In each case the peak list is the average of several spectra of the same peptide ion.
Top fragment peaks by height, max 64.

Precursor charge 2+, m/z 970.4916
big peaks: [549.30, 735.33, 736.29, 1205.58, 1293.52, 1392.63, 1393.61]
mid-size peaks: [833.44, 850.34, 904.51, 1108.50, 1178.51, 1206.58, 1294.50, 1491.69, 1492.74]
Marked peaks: {"y6": 735.33, "y6 iso1": 736.29, "b8": 833.44, "y7": 850.34, "b9": 904.51, "y11": 1178.51, "b12": 1205.58, "b12 iso1": 1206.58, "y12": 1293.52, "y12 iso1": 1294.50, "y13": 1392.63, "y13 iso1": 1393.61, "y14": 1491.69, "y14 iso1": 1492.74}
Interpretation: VIVHVVDAAADDPVNDYK (confidence 90%)
Modifications: none
Explained intensity: 90%

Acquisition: The sample analysed here came from Zea mays. Fragmentation mode: HCD. Fragment masses are of low resolution, good to about 0.5 m/z.